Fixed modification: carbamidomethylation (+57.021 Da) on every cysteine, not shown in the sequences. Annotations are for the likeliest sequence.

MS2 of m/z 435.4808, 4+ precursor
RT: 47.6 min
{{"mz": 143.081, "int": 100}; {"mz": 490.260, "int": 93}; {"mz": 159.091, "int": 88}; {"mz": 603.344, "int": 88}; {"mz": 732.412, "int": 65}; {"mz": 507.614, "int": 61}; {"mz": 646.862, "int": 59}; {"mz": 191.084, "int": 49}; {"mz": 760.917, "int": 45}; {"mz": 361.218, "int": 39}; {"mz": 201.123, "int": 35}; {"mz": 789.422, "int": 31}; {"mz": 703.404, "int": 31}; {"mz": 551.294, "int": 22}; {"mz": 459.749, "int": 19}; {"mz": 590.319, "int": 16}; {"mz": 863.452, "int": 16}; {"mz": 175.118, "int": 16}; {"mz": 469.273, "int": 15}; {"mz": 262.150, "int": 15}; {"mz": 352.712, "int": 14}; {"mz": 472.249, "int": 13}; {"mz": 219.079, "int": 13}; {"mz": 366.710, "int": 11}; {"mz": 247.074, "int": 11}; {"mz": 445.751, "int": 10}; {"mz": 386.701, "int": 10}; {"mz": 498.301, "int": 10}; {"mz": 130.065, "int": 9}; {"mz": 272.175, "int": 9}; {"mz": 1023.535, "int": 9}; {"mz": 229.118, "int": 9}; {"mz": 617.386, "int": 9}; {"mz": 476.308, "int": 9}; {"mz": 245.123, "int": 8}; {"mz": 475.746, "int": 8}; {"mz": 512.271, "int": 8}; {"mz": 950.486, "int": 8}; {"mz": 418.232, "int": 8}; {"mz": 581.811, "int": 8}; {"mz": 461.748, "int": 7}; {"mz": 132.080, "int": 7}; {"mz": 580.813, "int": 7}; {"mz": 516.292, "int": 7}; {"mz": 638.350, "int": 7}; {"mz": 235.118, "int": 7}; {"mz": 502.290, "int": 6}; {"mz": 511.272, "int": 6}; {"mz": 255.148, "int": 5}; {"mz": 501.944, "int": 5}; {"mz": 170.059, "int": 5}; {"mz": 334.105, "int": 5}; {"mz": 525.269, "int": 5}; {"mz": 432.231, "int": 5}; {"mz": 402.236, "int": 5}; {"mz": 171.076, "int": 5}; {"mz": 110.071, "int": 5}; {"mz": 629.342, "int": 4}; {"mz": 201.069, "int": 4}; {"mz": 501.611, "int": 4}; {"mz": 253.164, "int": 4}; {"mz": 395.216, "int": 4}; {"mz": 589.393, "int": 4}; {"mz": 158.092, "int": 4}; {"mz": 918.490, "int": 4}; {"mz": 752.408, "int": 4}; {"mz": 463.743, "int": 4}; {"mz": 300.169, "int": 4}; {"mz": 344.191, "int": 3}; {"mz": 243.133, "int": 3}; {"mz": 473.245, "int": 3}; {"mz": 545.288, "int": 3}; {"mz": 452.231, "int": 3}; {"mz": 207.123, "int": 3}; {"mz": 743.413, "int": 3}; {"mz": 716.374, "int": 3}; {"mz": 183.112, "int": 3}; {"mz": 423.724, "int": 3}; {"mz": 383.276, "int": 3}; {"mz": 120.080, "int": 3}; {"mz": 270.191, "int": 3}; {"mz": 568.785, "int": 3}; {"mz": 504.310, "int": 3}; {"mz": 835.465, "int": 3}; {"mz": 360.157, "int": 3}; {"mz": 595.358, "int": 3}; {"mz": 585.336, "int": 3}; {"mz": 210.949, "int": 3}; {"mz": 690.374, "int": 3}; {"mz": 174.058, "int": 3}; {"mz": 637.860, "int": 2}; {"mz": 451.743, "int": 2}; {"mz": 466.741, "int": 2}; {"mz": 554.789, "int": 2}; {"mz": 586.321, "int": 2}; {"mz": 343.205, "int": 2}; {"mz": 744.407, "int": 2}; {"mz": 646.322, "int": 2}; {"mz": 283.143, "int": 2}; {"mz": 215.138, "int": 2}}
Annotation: y1 at 175.118, y2 at 262.150, y3 at 361.218, y4 at 490.260, y5 at 603.344, y6 at 789.422, y6^2 at 395.216, y7^2 at 463.743, y8 at 1023.535, y8^2 at 512.271, y9^2 at 590.319, y10^2 at 646.862, y11^2 at 703.404, y11^3 at 469.273, y12^2 at 760.917, y12^3 at 507.614, y13^3 at 551.294, b2 at 219.079, b3 at 334.105, b6 at 716.374, b8 at 950.486, b8^2 at 475.746, b9^2 at 568.785, y1-NH3 at 158.092, y2-NH3 at 245.123, y3-H2O at 343.205, y3-NH3 at 344.191, y4-H2O at 472.249, y5-H2O at 585.336, y5-NH3 at 586.321, y6-NH3^2 at 386.701, y9-NH3^2 at 581.811, y10-H2O^2 at 637.860, y10-NH3^2 at 638.350, y12-NH3^2 at 752.408, b2-H2O at 201.069, b8-H2O^2 at 466.741, a2 at 191.084, int. DL-CO at 201.123, int. PH-CO at 207.123, int. LE-CO at 215.138, int. DL at 229.118, int. PH at 235.118, int. LE at 243.133, int. MD at 247.074, int. LR at 270.191, int. WL-CO at 272.175, int. WL at 300.169, int. MDL at 360.157, int. LLR at 383.276, int. MDLL at 473.245, int. DLLR at 498.301, immonium H at 110.071, immonium W at 159.091
Peptide: SMDLLRPHWLEVSR
Confidence: confident
Molecular formula: C77H123N23O21S
Error: -2.5 ppm
Backbone bonds with an ion: 13 of 13
Protein match: Lck-interacting transmembrane adapter 1 (LIME1, Q9H400)
Position in protein: 95-108
Organism: Homo sapiens
Measured neutral mass: 1737.894 Da
Order taken from the database: none

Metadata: Sample organism: Homo sapiens. The fragmentation method was HCD.